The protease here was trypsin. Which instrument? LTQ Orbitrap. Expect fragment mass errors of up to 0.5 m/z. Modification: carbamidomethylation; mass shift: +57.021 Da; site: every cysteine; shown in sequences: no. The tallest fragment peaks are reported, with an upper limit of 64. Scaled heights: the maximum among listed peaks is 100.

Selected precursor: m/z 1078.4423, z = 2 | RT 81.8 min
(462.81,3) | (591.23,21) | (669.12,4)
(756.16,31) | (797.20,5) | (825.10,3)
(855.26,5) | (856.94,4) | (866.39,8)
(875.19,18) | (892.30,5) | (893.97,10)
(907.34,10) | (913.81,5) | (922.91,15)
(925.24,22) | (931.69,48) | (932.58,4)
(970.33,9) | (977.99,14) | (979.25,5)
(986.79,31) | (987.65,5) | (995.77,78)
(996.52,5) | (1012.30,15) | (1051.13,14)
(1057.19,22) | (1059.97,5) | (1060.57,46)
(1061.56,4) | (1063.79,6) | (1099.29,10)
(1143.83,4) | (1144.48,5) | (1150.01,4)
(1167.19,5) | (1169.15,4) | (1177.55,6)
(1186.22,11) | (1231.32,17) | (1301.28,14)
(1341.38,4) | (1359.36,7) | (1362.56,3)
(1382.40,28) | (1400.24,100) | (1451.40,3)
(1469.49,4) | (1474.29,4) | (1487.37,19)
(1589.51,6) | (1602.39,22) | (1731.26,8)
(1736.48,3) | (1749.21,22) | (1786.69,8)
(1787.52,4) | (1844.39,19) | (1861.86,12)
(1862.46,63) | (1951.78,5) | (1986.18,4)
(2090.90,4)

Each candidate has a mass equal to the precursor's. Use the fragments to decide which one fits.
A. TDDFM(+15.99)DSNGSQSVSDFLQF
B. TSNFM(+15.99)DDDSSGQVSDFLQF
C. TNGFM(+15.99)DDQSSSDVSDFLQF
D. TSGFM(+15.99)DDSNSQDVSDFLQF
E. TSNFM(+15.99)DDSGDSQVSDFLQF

Result: C, TNGFM(+15.99)DDQSSSDVSDFLQF. Totals of matched b and y ions: 9 for A, 9 for B, 22 for C, 12 for D and 9 for E.

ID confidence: 0.99
Ions assigned:
669.12,y5
756.16,y6
797.20,b7
855.26,y7
907.34,b8-H2O
925.24,b8
970.33,y8
1012.30,b9
1057.19,y9
1099.29,b10
1144.48,y10
1169.15,b11-NH3
1186.22,b11
1231.32,y11
1301.28,b12
1341.38,y12-H2O
1359.36,y12
1382.40,b13-H2O
1400.24,b13
1469.49,b14-H2O
1474.29,y13
1487.37,b14
1589.51,y14
1602.39,b15
1736.48,y15
1749.21,b16
1844.39,b17-H2O
1862.46,b17